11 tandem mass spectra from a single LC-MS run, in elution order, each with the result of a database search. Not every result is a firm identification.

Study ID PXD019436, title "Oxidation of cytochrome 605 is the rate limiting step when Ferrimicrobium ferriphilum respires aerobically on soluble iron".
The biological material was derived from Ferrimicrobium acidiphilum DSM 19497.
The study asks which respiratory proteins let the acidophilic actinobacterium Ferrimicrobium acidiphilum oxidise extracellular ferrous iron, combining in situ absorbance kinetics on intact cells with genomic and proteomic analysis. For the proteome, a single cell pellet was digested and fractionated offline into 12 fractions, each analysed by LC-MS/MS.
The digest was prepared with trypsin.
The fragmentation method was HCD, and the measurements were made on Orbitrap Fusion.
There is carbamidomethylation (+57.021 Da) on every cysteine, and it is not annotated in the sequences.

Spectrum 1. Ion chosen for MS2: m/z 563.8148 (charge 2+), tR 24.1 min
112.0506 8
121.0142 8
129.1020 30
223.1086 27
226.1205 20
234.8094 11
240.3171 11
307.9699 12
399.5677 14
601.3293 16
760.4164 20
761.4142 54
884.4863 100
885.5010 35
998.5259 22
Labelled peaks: 884.49 is y8 | 998.53 is y9 +N | 226.12 is b2-NH3
Assignment: KNPDIAELAR
Estimated probability: 60%

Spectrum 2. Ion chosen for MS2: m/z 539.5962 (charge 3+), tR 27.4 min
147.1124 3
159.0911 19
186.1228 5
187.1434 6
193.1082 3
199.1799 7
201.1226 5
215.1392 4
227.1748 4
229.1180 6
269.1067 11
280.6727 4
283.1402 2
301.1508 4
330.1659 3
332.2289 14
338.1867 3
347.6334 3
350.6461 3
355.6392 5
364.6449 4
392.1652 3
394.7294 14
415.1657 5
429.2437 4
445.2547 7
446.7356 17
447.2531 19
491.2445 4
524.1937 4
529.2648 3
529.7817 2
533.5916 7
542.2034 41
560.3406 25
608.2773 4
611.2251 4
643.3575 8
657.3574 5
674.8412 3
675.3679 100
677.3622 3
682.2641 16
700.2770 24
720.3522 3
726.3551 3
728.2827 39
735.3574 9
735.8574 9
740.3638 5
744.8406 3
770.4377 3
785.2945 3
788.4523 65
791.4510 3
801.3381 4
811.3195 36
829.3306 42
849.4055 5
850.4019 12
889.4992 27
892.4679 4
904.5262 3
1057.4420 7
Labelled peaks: 147.11 is y1 +K | 332.23 is y3 +GK | 447.25 is y4 +D | 560.34 is y5 +I | 280.67 is y5++ | 675.37 is y6 +D | 338.19 is y6++ | 788.45 is y7 +I | 394.73 is y7++ | 889.50 is y8 +T | 445.25 is y8++ | 674.84 is y12++ | 740.36 is y13++ +M | 269.11 is b2 +HM | 542.20 is b5 +GTD | 728.28 is b6 +W | 364.64 is b6++ | 829.33 is b7 +T | 415.17 is b7++ | 1057.44 is b9 +ID | 429.24 is y4-H2O | 657.36 is y6-H2O | 770.44 is y7-H2O | 529.78 is y9-NH3++ | 524.19 is b5-H2O | 355.64 is b6-H2O++ | 811.32 is b7-H2O | 801.34 is a7 | 533.59 is p-H2O+++ | 186.12 is int. GK | 187.14 is int. TI-CO | 201.12 is int. ID-CO | 215.14 is int. TI | 229.12 is int. ID | 301.15 is int. DGK | 330.17 is int. TID | 159.09 is Imm-W
Assignment: HMGTDWTIDIDGKK
Estimated probability: 99%
Formula: C70H109N19O23S | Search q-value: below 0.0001

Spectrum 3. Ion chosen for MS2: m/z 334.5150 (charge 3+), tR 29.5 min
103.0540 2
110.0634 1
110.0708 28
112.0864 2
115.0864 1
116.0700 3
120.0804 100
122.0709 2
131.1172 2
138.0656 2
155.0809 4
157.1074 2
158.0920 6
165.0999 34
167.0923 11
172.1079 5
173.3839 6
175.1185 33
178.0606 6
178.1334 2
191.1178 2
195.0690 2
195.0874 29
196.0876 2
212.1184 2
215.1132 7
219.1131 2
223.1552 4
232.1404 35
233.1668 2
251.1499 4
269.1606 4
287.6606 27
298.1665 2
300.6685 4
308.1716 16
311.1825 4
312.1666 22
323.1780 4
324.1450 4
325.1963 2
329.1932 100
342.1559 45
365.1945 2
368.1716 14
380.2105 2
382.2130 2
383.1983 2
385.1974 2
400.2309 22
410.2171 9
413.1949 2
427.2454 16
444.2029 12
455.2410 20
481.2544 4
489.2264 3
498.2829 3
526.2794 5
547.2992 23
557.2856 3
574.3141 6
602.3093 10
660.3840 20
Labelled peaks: 175.12 is y1 +R | 232.14 is y2 +G | 329.19 is y3 +P | 165.10 is y3++ | 400.23 is y4 +A | 547.30 is y5 +F | 660.38 is y6 +L | 342.16 is b3 +FGH | 455.24 is b4 +L | 602.31 is b5 +F | 157.11 is y1-H2O | 158.09 is y1-NH3 | 215.11 is y2-NH3 | 311.18 is y3-H2O | 312.17 is y3-NH3 | 324.15 is b3-H2O | 427.25 is a4 | 574.31 is a5 | 155.08 is int. PG | 167.09 is int. GH-CO | 191.12 is int. FA-CO | 195.09 is int. GH | 219.11 is int. FA | 223.16 is int. HL-CO | 251.15 is int. HL | 308.17 is int. GHL | 110.07 is Imm-H | 112.09 is Imm-R-NH3 | 120.08 is Imm-F
Assignment: FGHLFAPGR
Estimated probability: 99%
Formula: C48H68N14O10 | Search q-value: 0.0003

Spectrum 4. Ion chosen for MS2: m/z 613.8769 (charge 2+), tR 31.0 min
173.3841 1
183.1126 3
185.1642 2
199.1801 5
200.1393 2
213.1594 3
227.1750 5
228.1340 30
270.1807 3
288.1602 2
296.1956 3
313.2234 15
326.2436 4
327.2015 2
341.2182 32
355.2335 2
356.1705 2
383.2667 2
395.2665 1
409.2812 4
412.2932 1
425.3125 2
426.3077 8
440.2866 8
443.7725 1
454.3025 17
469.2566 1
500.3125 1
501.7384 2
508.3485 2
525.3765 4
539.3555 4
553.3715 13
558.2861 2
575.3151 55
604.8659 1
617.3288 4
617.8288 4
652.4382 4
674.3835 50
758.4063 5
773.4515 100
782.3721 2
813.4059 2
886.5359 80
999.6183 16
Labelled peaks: 575.32 is y5 | 674.38 is y6 +V | 773.45 is y7 +V | 886.54 is y8 +I | 443.77 is y8++ | 999.62 is y9 +I | 500.31 is y9++ | 228.13 is b3 +AGV | 341.22 is b4 +I | 454.30 is b5 +I | 553.37 is b6 +V | 652.44 is b7 +V | 558.29 is y5-NH3 | 200.14 is a3 | 313.22 is a4 | 426.31 is a5 | 525.38 is a6 | 604.87 is p-H2O++ | 185.16 is int. VI-CO | 199.18 is int. II-CO | 213.16 is int. VI | 227.18 is int. II | 270.18 is int. GVI | 296.20 is int. VVP | 326.24 is int. VII | 383.27 is int. GVII | 409.28 is int. IVVP | 425.31 is int. VIIV
Assignment: AGVIIVVPTTTR
Estimated probability: 90%
Formula: C55H99N15O16 | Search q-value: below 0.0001

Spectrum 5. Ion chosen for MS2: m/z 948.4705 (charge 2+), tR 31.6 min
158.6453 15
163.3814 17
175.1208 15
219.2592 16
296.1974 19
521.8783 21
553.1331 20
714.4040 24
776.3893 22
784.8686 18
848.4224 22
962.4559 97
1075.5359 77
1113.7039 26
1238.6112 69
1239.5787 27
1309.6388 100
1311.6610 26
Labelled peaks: 175.12 is y1 +R | 776.39 is y7 | 962.46 is y9 +GE | 1075.54 is y10 +I | 1238.61 is y11 +Y | 1309.64 is y12 +A | 848.42 is y16++
Assignment: SLGDTIAYIGEGDDVSKR
Estimated probability: 90%
Formula: C80H130N22O31 | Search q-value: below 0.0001

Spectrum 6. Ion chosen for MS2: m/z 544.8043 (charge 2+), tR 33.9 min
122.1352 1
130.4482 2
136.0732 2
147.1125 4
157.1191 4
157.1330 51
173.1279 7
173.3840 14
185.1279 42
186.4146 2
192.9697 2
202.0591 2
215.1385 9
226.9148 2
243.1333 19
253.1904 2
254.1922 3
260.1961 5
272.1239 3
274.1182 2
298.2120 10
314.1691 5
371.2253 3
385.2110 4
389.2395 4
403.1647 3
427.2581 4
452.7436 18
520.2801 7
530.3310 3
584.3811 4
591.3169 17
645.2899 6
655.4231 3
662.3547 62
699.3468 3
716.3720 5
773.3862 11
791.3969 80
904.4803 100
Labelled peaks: 147.11 is y1 +K | 260.20 is y2 +L | 389.24 is y3 +E | 520.28 is y4 +M | 591.32 is y5 +A | 662.35 is y6 +A | 791.40 is y7 +E | 904.48 is y8 +L | 452.74 is y8++ | 185.13 is b2 +AL | 298.21 is b3 +L | 427.26 is b4 +E | 371.23 is y3-H2O | 773.39 is y7-H2O | 157.13 is a2 | 215.14 is int. LE-CO | 243.13 is int. LE | 272.12 is int. EAA | 314.17 is int. LEA | 385.21 is int. LEAA | 403.16 is int. EAAM
Assignment: ALLEAAMELK
Estimated probability: 99%
Formula: C48H85N11O15S | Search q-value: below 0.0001

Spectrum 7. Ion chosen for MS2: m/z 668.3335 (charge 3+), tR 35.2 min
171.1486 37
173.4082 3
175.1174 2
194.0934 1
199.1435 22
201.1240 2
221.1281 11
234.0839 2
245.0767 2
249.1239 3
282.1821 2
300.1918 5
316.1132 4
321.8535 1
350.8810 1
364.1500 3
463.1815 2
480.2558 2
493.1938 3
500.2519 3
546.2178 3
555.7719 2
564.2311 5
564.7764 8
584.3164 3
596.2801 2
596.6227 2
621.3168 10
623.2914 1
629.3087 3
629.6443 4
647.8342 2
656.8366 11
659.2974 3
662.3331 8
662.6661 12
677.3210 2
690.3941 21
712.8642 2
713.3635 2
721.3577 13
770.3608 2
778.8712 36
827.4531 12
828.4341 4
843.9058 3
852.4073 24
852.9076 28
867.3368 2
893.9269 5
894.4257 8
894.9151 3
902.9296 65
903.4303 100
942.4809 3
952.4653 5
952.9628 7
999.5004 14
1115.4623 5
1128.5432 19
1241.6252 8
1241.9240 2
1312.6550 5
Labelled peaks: 175.12 is y1 +R | 480.26 is y4 +SFA | 690.39 is y6 +PL | 827.45 is y7 +H | 942.48 is y8 +D | 999.50 is y9 +G | 500.25 is y9++ | 1128.54 is y10 +E | 564.78 is y10++ | 1241.63 is y11 +I | 621.32 is y11++ | 1312.66 is y12 +A | 656.84 is y12++ | 721.36 is y13++ +E | 778.87 is y14++ +D | 852.41 is y15++ +F | 902.93 is y16++ +T | 952.47 is y17++ +V | 199.14 is b2 +VV | 300.19 is b3 +T | 555.77 is y10-H2O++ | 647.83 is y12-H2O++ | 770.36 is y14-NH3++ | 893.93 is y16-H2O++ | 282.18 is b3-H2O | 171.15 is a2 | 662.33 is p-H2O+++ | 201.12 is int. VT | 221.13 is int. TF-CO | 245.08 is int. DE | 249.12 is int. TF | 316.11 is int. DEA | 364.15 is int. TFD | 463.18 is int. FDEA | 493.19 is int. TFDE | 662.67 is p-H2O+++ isotope | 852.91 is y15++ isotope | 894.43 is y16-H2O++ isotope | 903.43 is y16++ isotope | 952.96 is y17++ isotope
Assignment: VVTFDEAIEGDHPLSFAR
Estimated probability: 99%
Formula: C90H135N23O29 | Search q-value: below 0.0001

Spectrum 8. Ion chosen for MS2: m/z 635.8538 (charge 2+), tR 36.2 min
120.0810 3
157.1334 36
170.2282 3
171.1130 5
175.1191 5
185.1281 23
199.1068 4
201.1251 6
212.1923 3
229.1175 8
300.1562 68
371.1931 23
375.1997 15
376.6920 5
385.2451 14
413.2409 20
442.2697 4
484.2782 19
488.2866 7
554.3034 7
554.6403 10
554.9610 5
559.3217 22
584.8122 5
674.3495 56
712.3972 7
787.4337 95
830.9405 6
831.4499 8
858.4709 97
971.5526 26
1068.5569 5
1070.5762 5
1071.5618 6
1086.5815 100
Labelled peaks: 175.12 is y1 +R | 375.20 is y3 +AE | 488.29 is y4 +I | 559.32 is y5 +A | 674.35 is y6 +D | 787.43 is y7 +L | 858.47 is y8 +A | 971.55 is y9 +L | 1086.58 is y10 +D | 185.13 is b2 +AI | 300.16 is b3 +D | 413.24 is b4 +L | 484.28 is b5 +A | 157.13 is a2 | 385.25 is a4 | 201.13 is int. ID-CO | 229.12 is int. ID | 371.19 is int. ALDA
Assignment: AIDLALDAIAER
Estimated probability: 99%
Formula: C55H95N15O19 | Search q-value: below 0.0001

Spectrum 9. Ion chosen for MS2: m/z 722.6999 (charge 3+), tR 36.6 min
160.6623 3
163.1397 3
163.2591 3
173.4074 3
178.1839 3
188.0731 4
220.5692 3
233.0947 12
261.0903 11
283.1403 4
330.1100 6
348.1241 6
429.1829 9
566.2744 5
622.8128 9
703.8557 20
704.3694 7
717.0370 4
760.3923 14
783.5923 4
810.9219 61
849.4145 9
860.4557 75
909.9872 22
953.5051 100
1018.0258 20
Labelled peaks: 703.86 is y12++ | 810.92 is y14++ +TI | 860.46 is y15++ +V | 909.99 is y16++ +V | 953.51 is y17++ +S | 1018.03 is y18++ +E | 261.09 is b2 +ME | 348.12 is b3 +S | 760.39 is b7 | 330.11 is b3-H2O | 429.18 is b4-H2O | 233.09 is a2
Assignment: MESVVTIAEVANYDRELAR
Estimated probability: 90%
Formula: C92H152N26O32S | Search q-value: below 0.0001

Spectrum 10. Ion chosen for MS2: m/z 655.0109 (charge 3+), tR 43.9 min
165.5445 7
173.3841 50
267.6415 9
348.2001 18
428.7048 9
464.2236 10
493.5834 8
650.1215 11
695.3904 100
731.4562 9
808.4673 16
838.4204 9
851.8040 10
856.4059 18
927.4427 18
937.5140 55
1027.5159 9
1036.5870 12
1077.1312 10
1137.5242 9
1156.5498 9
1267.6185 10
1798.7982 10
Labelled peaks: 695.39 is y5 | 348.20 is y5++ | 808.47 is y6 +L | 937.51 is y7 +E | 1036.59 is y8 +V | 856.41 is b7 | 927.44 is b8 +A | 1137.52 is b10-H2O
Assignment: QIEEIQDAVELPFLYR
Estimated probability: 90%
Formula: C90H139N21O28 | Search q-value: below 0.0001

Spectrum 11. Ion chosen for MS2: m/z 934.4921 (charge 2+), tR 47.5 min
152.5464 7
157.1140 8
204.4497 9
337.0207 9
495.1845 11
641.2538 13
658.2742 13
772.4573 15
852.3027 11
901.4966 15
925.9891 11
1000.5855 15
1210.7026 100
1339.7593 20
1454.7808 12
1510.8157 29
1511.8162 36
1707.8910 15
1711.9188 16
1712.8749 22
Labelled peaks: 772.46 is y6 | 901.50 is y7 +E | 1000.59 is y8 +V | 1210.70 is y10 +PI | 1339.76 is y11 +E | 1510.82 is y13 +GN | 658.27 is b7 | 641.25 is b7-NH3 | 925.99 is p-NH3++ | 1511.82 is y13 isotope
Assignment: TGAQGNEPIVELLEELR
Estimated probability: 90%
Formula: C80H134N22O29 | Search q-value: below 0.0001